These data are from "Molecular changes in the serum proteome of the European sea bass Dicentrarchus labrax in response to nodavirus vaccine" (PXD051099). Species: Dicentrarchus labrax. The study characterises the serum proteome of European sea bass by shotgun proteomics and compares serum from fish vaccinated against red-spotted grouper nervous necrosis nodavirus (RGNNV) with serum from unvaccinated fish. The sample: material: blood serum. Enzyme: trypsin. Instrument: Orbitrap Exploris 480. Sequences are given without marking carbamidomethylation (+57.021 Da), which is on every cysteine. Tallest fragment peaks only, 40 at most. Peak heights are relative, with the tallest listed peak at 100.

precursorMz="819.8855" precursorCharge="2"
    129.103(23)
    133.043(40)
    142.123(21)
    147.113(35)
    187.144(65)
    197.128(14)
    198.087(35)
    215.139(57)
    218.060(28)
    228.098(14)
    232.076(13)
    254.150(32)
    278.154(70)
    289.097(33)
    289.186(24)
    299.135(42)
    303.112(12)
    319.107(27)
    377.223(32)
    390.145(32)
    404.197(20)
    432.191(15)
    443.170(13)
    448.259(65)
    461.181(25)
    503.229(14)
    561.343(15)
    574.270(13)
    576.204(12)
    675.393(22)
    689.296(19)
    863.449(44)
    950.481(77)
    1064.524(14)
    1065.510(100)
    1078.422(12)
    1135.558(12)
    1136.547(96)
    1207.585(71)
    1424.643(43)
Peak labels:
129.103: y1-H2O
133.043: Imm-C(cam)
147.113: y1
187.144: a2
197.128: b2-H2O
215.139: b2
218.060: internal GC
232.076: internal CA
254.150: b3-H2O
278.154: y2
289.097: internal GCA
303.112: internal CAA
319.107: internal TGC
377.223: y3
390.145: internal TGCA
404.197: a4
432.191: b4
448.259: y4
503.229: b5
561.343: y5
574.270: b6
675.393: y6
689.296: b7
863.449: y8
950.481: y9
1065.510: y10
1078.422: b11
1136.547: y11
1207.585: y12
1424.643: y14
ID: ITGCAAN(+0.98)SGMNIAVMK (prob. 99%)
PTMs: deamidation on N7
Chemical formula: C66H115N19O23S3
Precursor error: -0.7 ppm
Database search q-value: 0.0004
Protein match: C1q domain-containing protein (LOC127368403, A0A8C4E9R9)
Location: 108-123
Organism: Dicentrarchus labrax
Measured neutral mass: 1637.756 Da
Order taken from the database: I1-T2, G3-C4, G9-M10